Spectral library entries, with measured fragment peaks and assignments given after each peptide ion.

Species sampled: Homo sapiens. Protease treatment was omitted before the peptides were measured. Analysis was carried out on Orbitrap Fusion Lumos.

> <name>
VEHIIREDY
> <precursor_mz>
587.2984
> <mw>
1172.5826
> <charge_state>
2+
pk 945.482 1000 [y(7)+] | pk 1173.594 561 [p+] | pk 808.423 297 [y(6)+] | pk 695.339 245 [y(5)+] | pk 1074.525 180 [y(8)+]
pk 366.179 133 [b(3)+] | pk 992.520 97 [b(8)+] | pk 1056.514 83 [y(8)-H2O+] | pk 1010.529 70 | pk 764.408 68
pk 782.419 62 | pk 582.254 61 [y(4)+] | pk 201.124 49 [a(2)+] | pk 110.072 44 [imm. H] | pk 1173.679 36
pk 479.263 36 [b(4)+] | pk 1138.560 34 | pk 229.119 29 [b(2)+] | pk 129.103 29 | pk 1155.581 28
pk 223.156 22 [HI-CO internal] | pk 251.151 21 [HI internal] | pk 267.110 20 [EH internal] | pk 893.452 20 | pk 877.492 17 [b(7)+]
pk 875.440 17 | pk 182.082 16 [y(1)+] | pk 627.349 15 | pk 748.450 14 [b(6)+] | pk 1084.510 14
pk 592.347 13 [b(5)+] | pk 178.151 12 | pk 569.289 12 | pk 249.099 12 [EH-H2O internal] | pk 451.268 11 [a(4)+]
pk 136.076 11 [imm. Y] | pk 551.239 11
Probability: 0.99

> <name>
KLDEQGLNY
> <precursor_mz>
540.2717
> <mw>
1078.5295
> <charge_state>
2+
pk 344.183 1000 | pk 227.103 129 | pk 899.452 105 | pk 136.076 83 [imm. Y] | pk 784.423 80 [b(7)+]
pk 671.338 74 [b(6)+] | pk 898.466 55 [b(8)+] | pk 182.082 53 [y(1)+] | pk 296.125 35 [y(2)+] | pk 197.129 31
pk 279.098 27 [y(2)-NH3+] | pk 129.103 27 | pk 385.221 25 | pk 178.152 24 | pk 169.134 23
pk 881.440 23 [b(8)-NH3+] | pk 756.428 21 [a(7)+] | pk 443.251 20 | pk 626.312 18 | pk 229.119 18
pk 806.386 18 | pk 962.509 17 | pk 247.130 16 | pk 326.172 16 | pk 626.645 16
pk 423.225 16 | pk 165.055 16 | pk 614.317 15 [b(5)+] | pk 654.311 14 [b(6)-NH3+] | pk 1080.020 14
pk 262.072 14 | pk 1007.993 13 | pk 199.108 13 | pk 720.381 12 | pk 766.413 12 [b(7)-H2O+]
Probability: 0.99

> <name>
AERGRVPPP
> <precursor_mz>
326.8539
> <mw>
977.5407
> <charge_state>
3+
pk 570.313 1000 [b(5)+] | pk 641.387 618 [a(6)+] | pk 669.381 390 [b(6)+] | pk 766.426 225 | pk 738.439 124
pk 248.972 123 | pk 214.989 110 | pk 266.945 100 | pk 213.124 98 [y(2)+] | pk 152.952 74
pk 695.386 65 | pk 154.985 58 | pk 667.402 56 | pk 722.444 53 | pk 136.975 53
pk 542.317 45 [a(5)+] | pk 431.238 43 | pk 527.306 43 | pk 609.347 41 | pk 528.291 41
pk 116.071 40 [y(1)+] | pk 598.344 38 | pk 512.295 35 | pk 570.348 34 | pk 554.317 33
pk 667.365 31 | pk 174.993 29 | pk 651.373 27 [b(6)-H2O+] | pk 749.408 24 [b(7)-NH3+] | pk 230.962 23
pk 748.408 20 | pk 357.189 20 [b(3)+] | pk 173.093 19 [a(2)+] | pk 266.983 19 | pk 653.386 18
pk 410.241 18 | pk 284.956 16 | pk 129.103 16 | pk 584.317 15 | pk 308.976 15
pk 677.375 13 | pk 774.428 12 | pk 232.961 12 | pk 153.139 11 | pk 566.343 11
pk 553.286 11 [b(5)-NH3+] | pk 652.355 11 [b(6)-NH3+] | pk 248.935 11 | pk 792.439 11 | pk 269.125 10
Probability: 0.98

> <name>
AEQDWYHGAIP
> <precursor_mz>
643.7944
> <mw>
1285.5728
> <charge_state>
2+
pk 1058.436 1000 [b(9)+] | pk 1171.520 838 [b(10)+] | pk 116.071 563 [y(1)+] | pk 1286.624 372 | pk 173.093 283 [a(2)+]
pk 201.088 252 [b(2)+] | pk 129.103 252 | pk 1143.525 233 [a(10)+] | pk 1042.451 227 | pk 938.439 226
pk 1030.442 221 [a(9)+] | pk 274.120 210 | pk 182.082 202 | pk 825.355 193 | pk 136.076 192 [imm. Y]
pk 971.440 182 | pk 858.356 142 | pk 1233.479 133 | pk 987.399 130 [b(8)+] | pk 292.130 130
pk 120.081 114 | pk 843.381 112 | pk 189.088 103 | pk 1122.518 96 | pk 930.378 92 [b(7)+]
pk 583.274 92 | pk 293.114 91 | pk 383.194 90 | pk 879.389 90 | pk 284.125 88
pk 1143.246 81 | pk 377.220 80 | pk 662.290 79 | pk 1069.478 74 [y(9)-NH3+] | pk 217.083 72
pk 730.297 71 | pk 841.330 71 | pk 155.082 68 | pk 1086.502 68 [y(9)+] | pk 1285.793 66
pk 216.099 64 | pk 218.151 64 | pk 352.188 62 | pk 102.055 62 [imm. E] | pk 954.416 62
pk 144.066 61 | pk 405.215 60 | pk 227.103 59 | pk 728.355 55 | pk 178.154 53
pk 229.156 53 [y(2)+] | pk 1165.489 53 | pk 553.113 51 | pk 542.274 51 | pk 379.210 49 [HGAI internal]
pk 355.199 48 | pk 902.380 48 [a(7)+] | pk 661.250 47 | pk 1052.406 46 | pk 1014.457 46
pk 326.172 45 | pk 958.447 45 [y(8)+] | pk 165.055 45 | pk 199.072 45
Probability: 0.99

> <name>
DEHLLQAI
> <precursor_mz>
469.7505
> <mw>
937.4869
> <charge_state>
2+
pk 736.365 1000 [b(6)+] | pk 608.306 877 [b(5)+] | pk 495.222 873 [b(4)+] | pk 382.137 637 [b(3)+] | pk 807.402 592 [b(7)+]
pk 132.102 585 [y(1)+] | pk 203.140 385 [y(2)+] | pk 625.333 376 | pk 580.311 275 [a(5)+] | pk 790.376 228 [b(7)-NH3+]
pk 129.103 216 | pk 178.151 158 | pk 184.074 155 | pk 762.380 146 | pk 166.087 117
pk 467.227 116 [a(4)+] | pk 708.371 111 [a(6)+] | pk 253.119 109 | pk 779.407 107 [a(7)+] | pk 606.254 102
pk 120.081 99 | pk 101.071 94 [imm. Q] | pk 157.134 85 | pk 104.107 85 | pk 110.072 85 [imm. H]
pk 104.071 69 | pk 364.127 58 [b(3)-H2O+] | pk 313.188 53 [y(3)-H2O+] | pk 251.151 50 [HL internal] | pk 136.076 46
pk 452.266 46 | pk 677.291 46 | pk 694.318 42 | pk 899.394 40 | pk 634.322 38
pk 686.373 36 | pk 217.083 36 [a(2)+] | pk 452.206 35 | pk 492.295 34 [HLLQ internal] | pk 789.390 34 [b(7)-H2O+]
pk 521.238 32 | pk 267.110 31 [EH internal] | pk 360.172 31 [b(6)-NH3++] | pk 477.212 31 [b(4)-H2O+] | pk 129.066 30
pk 698.707 30 | pk 380.194 27 [EHL internal] | pk 364.236 27 [HLL internal] | pk 122.082 26 | pk 590.295 26 [b(5)-H2O+]
pk 702.784 26 | pk 452.229 26 | pk 625.731 25 | pk 569.443 25 | pk 776.637 24
pk 679.343 24 | pk 472.241 24 | pk 566.258 24 | pk 581.234 24 | pk 602.167 24
pk 493.170 24 | pk 185.129 23 [y(2)-H2O+] | pk 657.042 23 | pk 719.338 23 [b(6)-NH3+]
Probability: 0.98